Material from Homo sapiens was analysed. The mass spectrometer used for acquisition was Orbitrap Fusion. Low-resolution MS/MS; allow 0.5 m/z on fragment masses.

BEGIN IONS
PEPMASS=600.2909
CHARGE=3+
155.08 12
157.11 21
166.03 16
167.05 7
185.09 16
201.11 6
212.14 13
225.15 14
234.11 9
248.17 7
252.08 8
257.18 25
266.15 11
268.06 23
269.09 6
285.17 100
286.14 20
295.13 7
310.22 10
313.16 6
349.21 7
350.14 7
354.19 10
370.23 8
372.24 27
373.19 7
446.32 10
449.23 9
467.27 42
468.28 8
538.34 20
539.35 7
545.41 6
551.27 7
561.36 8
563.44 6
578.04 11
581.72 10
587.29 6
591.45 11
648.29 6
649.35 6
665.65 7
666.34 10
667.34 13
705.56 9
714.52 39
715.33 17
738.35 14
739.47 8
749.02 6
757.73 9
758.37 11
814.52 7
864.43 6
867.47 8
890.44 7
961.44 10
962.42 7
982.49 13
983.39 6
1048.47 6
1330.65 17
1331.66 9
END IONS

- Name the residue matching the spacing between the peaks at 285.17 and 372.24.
  The separation is 87.07, consistent with serine (S) at residue mass 87.03.

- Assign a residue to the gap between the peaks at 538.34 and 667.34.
  The gap comes to 129.00. The residue that fits is glutamate (E), residue mass 129.04.

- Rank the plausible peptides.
  1. FHSPPDK[Label:13C(6)15N(2)]DEAEAPSQK[Label:13C(6)15N(2)]: 0.99

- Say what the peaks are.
  y1	155.08
y4^2+	234.11
a2	257.18
y2-17	266.15
b2	285.17
b3-18	354.19
y3	370.23
b3	372.24
b3 M+1	373.19
y4-18	449.23
y4	467.27
y4 M+1	468.28
y5	538.34
y5 M+1	539.35
y6-18	649.35
y6	667.34
y13-18^2+	705.56
y13^2+	714.52
y7	738.35
y7 M+1	739.47
y14-18^2+	749.02
y14^2+	758.37
y8	867.47
y9	982.49
y9 M+1	983.39
y12	1330.65
y12 M+1	1331.66

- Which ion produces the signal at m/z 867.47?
  m/z 867.47 is assigned as y8, that is, the last 8 residues (EAEAPSQK), charge 1+.

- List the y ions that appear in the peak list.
  y1, y3, y4, y5, y6, y7, y8, y9, y12, y13 and y14.